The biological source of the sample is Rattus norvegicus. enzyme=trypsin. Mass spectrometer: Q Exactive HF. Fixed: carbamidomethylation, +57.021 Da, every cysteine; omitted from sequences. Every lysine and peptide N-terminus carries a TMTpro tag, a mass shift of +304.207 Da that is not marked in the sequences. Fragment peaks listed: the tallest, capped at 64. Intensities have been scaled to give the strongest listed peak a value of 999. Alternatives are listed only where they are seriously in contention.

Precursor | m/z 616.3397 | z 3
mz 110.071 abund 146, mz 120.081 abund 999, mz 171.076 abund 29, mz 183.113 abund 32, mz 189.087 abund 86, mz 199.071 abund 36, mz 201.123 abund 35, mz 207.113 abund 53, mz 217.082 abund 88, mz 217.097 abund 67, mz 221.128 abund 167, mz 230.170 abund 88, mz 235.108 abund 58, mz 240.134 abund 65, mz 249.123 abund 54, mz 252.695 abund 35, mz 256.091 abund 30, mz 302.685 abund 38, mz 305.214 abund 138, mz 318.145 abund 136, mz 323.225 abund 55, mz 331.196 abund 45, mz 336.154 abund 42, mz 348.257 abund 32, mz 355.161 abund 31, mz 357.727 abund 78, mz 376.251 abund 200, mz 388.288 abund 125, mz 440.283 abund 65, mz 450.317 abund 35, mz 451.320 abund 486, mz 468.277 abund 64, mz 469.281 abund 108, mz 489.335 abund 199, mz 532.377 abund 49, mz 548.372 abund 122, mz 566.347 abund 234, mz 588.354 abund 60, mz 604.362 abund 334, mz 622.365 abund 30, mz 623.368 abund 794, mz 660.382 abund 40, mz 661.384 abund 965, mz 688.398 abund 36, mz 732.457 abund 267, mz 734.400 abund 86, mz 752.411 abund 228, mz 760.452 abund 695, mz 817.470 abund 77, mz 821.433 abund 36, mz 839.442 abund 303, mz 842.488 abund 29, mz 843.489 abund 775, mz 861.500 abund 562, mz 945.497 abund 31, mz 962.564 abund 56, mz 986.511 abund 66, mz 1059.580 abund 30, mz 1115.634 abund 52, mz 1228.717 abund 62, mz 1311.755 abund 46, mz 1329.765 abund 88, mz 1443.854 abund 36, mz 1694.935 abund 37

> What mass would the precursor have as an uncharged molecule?
Neutral mass: 1845.997 Da; formula: (m/z − 1.00728) × 3.

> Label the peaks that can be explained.
y1 +K (451.32), y2 +D (566.35), y3 +G (623.37), y4 +E (752.41), y5 +S (839.44), y6 +F (986.51), b1 +A (376.25), b2 +I (489.34), b3 +D (604.36), b4 +G (661.38), b5 +V (760.45), b6 +T (861.50), y4-H2O (734.40), y5-H2O (821.43), b6-H2O (843.49), a1 (348.26), a5 (732.46), internal-VT-H2O (183.11), internal-SE-CO (189.09), internal-SE-H2O (199.07), internal-VT (201.12), internal-FS-CO (207.11), internal-SE (217.08), internal-FS-H2O (217.10), internal-TF-CO (221.13), internal-FS (235.11), internal-TF (249.12), internal-TFS-H2O (318.15), internal-TFS (336.15), Imm-F (120.08), intact tag (305.21)

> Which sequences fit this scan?
  AIDGVTFSEGDK (99%)

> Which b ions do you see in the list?
b1, b2, b3, b4, b5 and b6.

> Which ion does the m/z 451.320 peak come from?
m/z 451.320 is y1: the last residue (K), charge 1+.